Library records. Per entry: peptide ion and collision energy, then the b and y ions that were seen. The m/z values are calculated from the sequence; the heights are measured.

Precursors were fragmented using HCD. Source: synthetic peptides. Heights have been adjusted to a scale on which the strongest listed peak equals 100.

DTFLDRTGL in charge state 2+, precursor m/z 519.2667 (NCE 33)
132.102 | 3 y1+
189.123 | 4 y2+
217.082 | 20 b2+
290.171 | 2 y3+
364.150 | 3 b3+
411.229 | 4 y7++
446.272 | 18 y4+
561.299 | 86 y5+
674.383 | 100 y6+
748.362 | 3 b6+
821.452 | 68 y7+
906.432 | 2 b8+

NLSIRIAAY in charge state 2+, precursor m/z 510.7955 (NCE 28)
182.081 | 28 y1+
228.134 | 32 b2+
253.118 | 15 y2+
315.166 | 4 b3+
349.221 | 1 b6++
384.740 | 2 b7++
420.259 | 2 b8++
453.774 | 2 y8++
584.352 | 3 b5+
593.341 | 8 y5+
697.436 | 3 b6+
706.425 | 15 y6+
768.473 | 12 b7+
793.457 | 100 y7+
839.510 | 15 b8+
906.541 | 2 y8+

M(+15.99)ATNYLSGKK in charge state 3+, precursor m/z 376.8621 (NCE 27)
147.113 | 6 y1+
210.134 | 9 y4++
219.080 | 8 b2+
266.676 | 3 y5++
275.208 | 5 y2+
320.127 | 2 b3+
332.229 | 10 y3+
348.208 | 2 y6++
419.261 | 100 y4+
434.170 | 13 b4+
455.753 | 4 y8++
491.272 | 3 y9++
532.345 | 15 y5+
597.234 | 22 b5+
695.409 | 4 y6+
809.452 | 2 y7+

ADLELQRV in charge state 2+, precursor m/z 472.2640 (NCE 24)
118.086 | 19 y1+
187.071 | 27 b2+
274.187 | 16 y2+
300.155 | 24 b3+
379.232 | 43 y6++
402.246 | 39 y3+
429.198 | 20 b4+
436.745 | 3 y7++
515.330 | 100 y4+
542.282 | 7 b5+
644.373 | 82 y5+
757.457 | 44 y6+
826.442 | 9 b7+
872.484 | 8 y7+

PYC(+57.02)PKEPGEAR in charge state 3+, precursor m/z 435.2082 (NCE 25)
175.119 | 4 y1+
246.156 | 22 y2+
261.123 | 14 b2+
265.140 | 73 y5++
323.655 | 10 b5++
375.199 | 2 y3+
388.176 | 37 b6++
393.709 | 4 y7++
421.154 | 25 b3+
432.220 | 20 y4+
436.702 | 4 b7++
442.235 | 27 y8++
518.207 | 6 b4+
522.251 | 53 y9++
529.273 | 100 y5+
529.734 | 4 b9++
603.782 | 47 y10++
646.302 | 6 b5+
658.315 | 14 y6+
775.344 | 10 b6+
883.463 | 12 y8+